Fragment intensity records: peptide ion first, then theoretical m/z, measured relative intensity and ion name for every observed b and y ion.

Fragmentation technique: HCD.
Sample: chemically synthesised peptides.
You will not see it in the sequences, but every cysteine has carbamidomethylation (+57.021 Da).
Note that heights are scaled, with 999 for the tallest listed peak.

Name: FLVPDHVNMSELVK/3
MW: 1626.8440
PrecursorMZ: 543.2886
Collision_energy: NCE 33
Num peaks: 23
147.1128 267 y1
246.1812 132 y2
261.1598 769 b2
355.1870 5 b6^2+
359.2653 63 y3
360.2282 29 b3
488.3079 19 y4
527.2629 21 b9^2+
528.7789 377 y9^2+
572.3079 3 b5
575.3399 47 y5
586.2924 132 y10^2+
634.8188 999 y11^2+
684.3530 563 y12^2+
706.3804 48 y6
709.3668 9 b6
740.8951 23 y13^2+
820.4233 171 y7
919.4918 105 y8
922.4781 2 b8
1056.5507 41 y9
1171.5776 38 y10
1268.6304 29 y11

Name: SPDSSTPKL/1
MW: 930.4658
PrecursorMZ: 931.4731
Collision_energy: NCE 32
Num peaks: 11
260.1969 152 y2
300.1190 225 b3
357.2496 999 y3
387.1510 278 b4
458.2973 210 y4
474.1831 68 b5
575.2308 201 b6
632.3614 283 y6
747.3883 103 y7
800.3785 77 b8
844.4411 106 y8

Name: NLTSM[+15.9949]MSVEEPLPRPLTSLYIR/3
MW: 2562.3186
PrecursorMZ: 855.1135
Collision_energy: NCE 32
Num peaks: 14
175.1190 333 y1
228.1343 534 b2
329.1819 172 b3
608.3641 145 y10^2+
713.4324 999 y12^2+
777.9537 270 y13^2+
842.4750 612 y14^2+
892.0093 426 y15^2+
935.5253 956 y16^2+
962.5670 119 y8
1001.0455 657 y17^2+
1074.5632 164 y18^2+
1118.0792 355 y19^2+
1168.6030 396 y20^2+

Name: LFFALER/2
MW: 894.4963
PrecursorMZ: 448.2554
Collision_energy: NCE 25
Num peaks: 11
175.1190 28 y1
261.1598 234 b2
304.1616 19 y2
318.1792 43 y5^2+
391.7134 22 y6^2+
408.2282 24 b3
417.2456 82 y3
479.2653 6 b4
488.2827 208 y4
635.3511 999 y5
782.4196 180 y6

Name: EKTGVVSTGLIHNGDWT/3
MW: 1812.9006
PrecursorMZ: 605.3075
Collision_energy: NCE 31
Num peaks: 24
120.0655 999 y1
258.1448 294 b2
306.1448 161 y2
359.1925 106 b3
416.2140 17 b4
515.2824 127 b5
611.8431 46 b12^2+
614.3508 131 b6
668.8646 37 b13^2+
697.3754 36 b14^2+
701.3828 57 b7
728.3650 50 y14^2+
729.2951 79 y6
754.8888 647 b15^2+
802.4305 27 b8
842.3792 76 y7
847.9285 77 b16^2+
859.4520 68 b9
955.4632 32 y8
972.5360 35 b10
1012.4847 104 y9
1085.6201 52 b11
1113.5323 40 y10
1200.5643 24 y11

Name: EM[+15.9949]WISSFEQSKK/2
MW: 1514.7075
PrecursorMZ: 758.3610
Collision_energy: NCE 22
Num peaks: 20
147.1128 96 y1
275.2078 33 y2
277.0853 359 b2
362.2398 83 y3
463.1646 289 b3
490.2984 79 y4
527.2824 27 y9^2+
576.2487 183 b4
619.3409 75 y5
620.3220 233 y10^2+
663.2807 28 b5
693.8397 194 y11^2+
766.4094 106 y6
853.4414 230 y7
940.4734 999 y8
1026.4237 20 b8
1053.5575 285 y9
1154.4823 31 b9
1239.6368 411 y10
1369.6093 27 b11

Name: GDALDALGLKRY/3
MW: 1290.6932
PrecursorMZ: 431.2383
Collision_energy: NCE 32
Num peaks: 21
173.0557 262 b2
182.0812 18 y1
233.6423 4 y3^2+
244.0928 116 b3
290.1843 18 y4^2+
318.6950 125 y5^2+
338.1823 69 y2
357.1768 47 b4
375.2371 287 y6^2+
410.7556 338 y7^2+
466.2773 165 y3
468.2691 773 y8^2+
524.8111 387 y9^2+
560.3297 202 y10^2+
579.3613 115 y4
617.8431 5 y11^2+
636.3828 999 y5
749.4669 298 y6
820.5040 179 y7
935.5309 278 y8
1048.6150 7 y9

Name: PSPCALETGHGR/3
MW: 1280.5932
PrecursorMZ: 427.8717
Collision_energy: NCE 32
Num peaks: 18
175.1190 822 y1
185.0921 620 b2
232.1404 393 y2
264.1379 244 y5^2+
369.1993 236 y3
385.2012 97 y7^2+
420.7198 155 y8^2+
426.2208 654 y4
442.1755 100 b4
500.7351 501 y9^2+
513.2126 318 b5
527.2685 924 y5
549.2615 999 y10^2+
592.7775 223 y11^2+
656.3110 703 y6
769.3951 530 y7
840.4323 566 y8
1000.4629 286 y9

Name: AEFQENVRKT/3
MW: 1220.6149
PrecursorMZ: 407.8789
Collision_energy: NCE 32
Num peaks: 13
120.0655 182 y1
201.0870 263 b2
248.1605 51 y2
309.1901 28 y5^2+
373.7114 52 y6^2+
404.2616 160 y3
437.7407 123 y7^2+
503.3300 169 y4
511.2749 204 y8^2+
575.7962 37 y9^2+
617.3729 435 y5
746.4155 999 y6
874.4741 264 y7

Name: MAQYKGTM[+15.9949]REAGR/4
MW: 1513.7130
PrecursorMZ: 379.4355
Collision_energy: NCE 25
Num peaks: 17
175.1190 9 y1
203.0849 20 b2
232.1404 5 y2
298.4801 4 y8^3+
303.1775 16 y3
331.1435 9 b3
341.1784 14 y9^3+
368.1819 34 y6^2+
395.5329 62 y10^3+
418.7058 16 y7^2+
432.2201 164 y4
438.2191 78 y11^3+
447.2165 204 y8^2+
461.8981 999 y12^3+
511.2640 121 y9^2+
592.7957 311 y10^2+
656.8250 8 y11^2+

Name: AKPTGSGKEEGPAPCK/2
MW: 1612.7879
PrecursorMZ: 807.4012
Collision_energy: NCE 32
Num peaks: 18
147.1128 27 y1
200.1394 42 b2
307.1435 56 y2
404.1962 344 y3
572.2861 17 y5
608.7850 72 y12^2+
629.3076 101 y6
659.3088 48 y13^2+
707.8352 999 y14^2+
758.3502 39 y7
771.8827 23 y15^2+
887.3928 34 y8
1072.5092 42 y10
1159.5413 31 y11
1210.6062 79 b13
1216.5626 94 y12
1317.6104 56 y13
1414.6631 144 y14

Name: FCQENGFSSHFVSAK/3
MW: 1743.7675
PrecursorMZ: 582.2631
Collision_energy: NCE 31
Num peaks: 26
147.1128 535 y1
218.1499 196 y2
305.1819 844 y3
308.1064 974 b2
344.6925 210 y6^2+
388.2085 101 y7^2+
404.2504 413 y4
431.7245 313 y8^2+
436.1649 86 b3
505.2587 183 y9^2+
533.7695 366 y10^2+
551.3188 547 y5
565.2075 80 b4
590.7909 458 y11^2+
597.7353 48 b10^2+
655.3122 382 y12^2+
688.3777 351 y6
719.3415 333 y13^2+
775.4097 451 y7
799.3568 329 y14^2+
862.4418 999 y8
1009.5101 164 y9
1066.5316 292 y10
1180.5746 312 y11
1194.4633 46 b10
1309.6172 154 y12

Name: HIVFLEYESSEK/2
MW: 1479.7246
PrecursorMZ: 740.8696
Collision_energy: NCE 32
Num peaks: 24
147.1128 94 y1
251.1503 999 b2
276.1554 54 y2
350.2187 248 b3
363.1874 96 y3
450.2195 291 y4
451.7422 4 b7^2+
497.2871 94 b4
516.2635 8 b8^2+
559.7795 5 b9^2+
579.2620 136 y5
610.3712 63 b5
739.4138 113 b6
742.3254 232 y6
871.3680 151 y7
902.4771 47 b7
984.4520 180 y8
1031.5197 31 b8
1118.5516 8 b9
1131.5204 329 y9
1205.5837 11 b10
1230.5889 841 y10
1334.6263 9 b11
1343.6730 148 y11